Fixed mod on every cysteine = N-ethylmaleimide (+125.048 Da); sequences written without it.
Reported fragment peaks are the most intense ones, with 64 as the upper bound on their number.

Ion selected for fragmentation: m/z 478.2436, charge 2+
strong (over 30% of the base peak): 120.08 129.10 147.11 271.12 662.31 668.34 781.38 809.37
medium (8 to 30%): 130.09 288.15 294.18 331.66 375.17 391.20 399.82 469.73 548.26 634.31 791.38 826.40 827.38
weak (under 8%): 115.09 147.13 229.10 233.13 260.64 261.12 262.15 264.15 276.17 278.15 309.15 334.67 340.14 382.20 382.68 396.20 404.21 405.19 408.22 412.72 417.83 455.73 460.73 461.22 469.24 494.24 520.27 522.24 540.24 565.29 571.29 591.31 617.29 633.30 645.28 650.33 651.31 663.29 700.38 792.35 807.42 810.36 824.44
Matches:
1) MRPYNFK: 99%
PTMs: none
Elemental formula: C44H66N12O10S
Theoretical neutral mass: 954.4746 Da
Error: -2.0 ppm
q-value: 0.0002
Precursor neutral mass: 954.473 Da
Specificity: one end was not made by the enzyme
Annotation:
Imm-F: 120.08
y1-H2O: 129.10
y1-NH3: 130.09
y1: 147.11
int. PY-CO: 233.13
int. PY: 261.12
b2-NH3: 271.12
y2-H2O: 276.17
b2: 288.15
y2: 294.18
b5^2: 331.66
y5^2: 334.67
int. PYN: 375.17
y3-NH3: 391.20
y6-NH3^2: 404.21
b6^2: 405.19
y3: 408.22
y6^2: 412.72
precursor-H2O^2: 469.24
precursor-NH3^2: 469.73
a4: 520.27
int. PYNF: 522.24
b4: 548.26
y4: 571.29
a5: 634.31
b5-NH3: 645.28
y5-NH3: 651.31
b5: 662.31
y5: 668.34
a6: 781.38
b6-NH3: 792.35
y6-NH3: 807.42
b6: 809.37
y6: 824.44

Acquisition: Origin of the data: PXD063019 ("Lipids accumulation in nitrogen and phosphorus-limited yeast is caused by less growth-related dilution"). The study covers Yarrowia lipolytica and Rhodotorula toruloides. Conditions of this sample: strain: IFO0880; material: cells; method: label-free data-dependent acquisition, Orbitrap Fusion Lumos. The proteins underwent trypsin digestion. The method of fragmentation was HCD.